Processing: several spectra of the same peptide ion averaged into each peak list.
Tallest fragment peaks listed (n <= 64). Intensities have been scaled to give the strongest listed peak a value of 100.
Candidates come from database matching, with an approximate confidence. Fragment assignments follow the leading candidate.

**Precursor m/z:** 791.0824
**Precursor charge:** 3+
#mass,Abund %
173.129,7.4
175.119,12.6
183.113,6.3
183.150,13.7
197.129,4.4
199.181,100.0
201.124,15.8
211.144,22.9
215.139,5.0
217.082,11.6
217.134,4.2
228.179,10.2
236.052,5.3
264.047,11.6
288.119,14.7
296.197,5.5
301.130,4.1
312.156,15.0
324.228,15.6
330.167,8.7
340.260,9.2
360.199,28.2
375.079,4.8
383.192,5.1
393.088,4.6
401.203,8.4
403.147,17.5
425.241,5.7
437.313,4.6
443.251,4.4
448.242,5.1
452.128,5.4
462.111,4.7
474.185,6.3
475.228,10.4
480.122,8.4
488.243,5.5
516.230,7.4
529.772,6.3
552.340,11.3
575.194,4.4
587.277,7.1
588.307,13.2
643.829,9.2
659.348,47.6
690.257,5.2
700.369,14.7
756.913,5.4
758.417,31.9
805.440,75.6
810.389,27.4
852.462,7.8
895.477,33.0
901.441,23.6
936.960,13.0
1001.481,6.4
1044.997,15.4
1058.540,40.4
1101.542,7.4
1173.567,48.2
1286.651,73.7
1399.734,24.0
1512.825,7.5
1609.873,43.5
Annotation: 173.129 [LS-CO internal]; 175.119 [y1]; 183.113 [LS-H2O internal]; 183.150 [PL-CO internal]; 199.181 [a2]; 201.124 [LS internal]; 211.144 [PL internal]; 217.082 [SE internal]; 288.119 [SEA internal]; 301.130 [YH internal]; 312.156 [LSE-H2O internal]; 324.228 [PLI internal]; 330.167 [LSE internal]; 340.260 [b3]; 360.199 [y3]; 401.203 [LSEA internal]; 437.313 [PLIL internal]; 443.251 [LLSE internal]; 448.242 [y8++]; 475.228 [y4]; 529.772 [y9++]; 552.340 [PLILD internal]; 588.307 [y5]; 643.829 [y11++]; 659.348 [y6]; 700.369 [y12++]; 756.913 [y13++]; 758.417 [y7]; 805.440 [y14++]; 895.477 [y8]; 1058.540 [y9]; 1173.567 [y10]; 1286.651 [y11]; 1399.734 [y12]; 1512.825 [y13]; 1609.873 [y14]
Putative peptide: LLLSEAC(+31.99)PLILDYHVALDNAR (confidence 99%)
Modified residues: dioxidation on C7
Protein match: Adenylosuccinate synthetase (purA, P0A7D4)
Taxon: Escherichia coli
Order taken from the database: S4-C7, N19-A20

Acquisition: The sample material stems from Escherichia coli. Fragmentation type: HCD.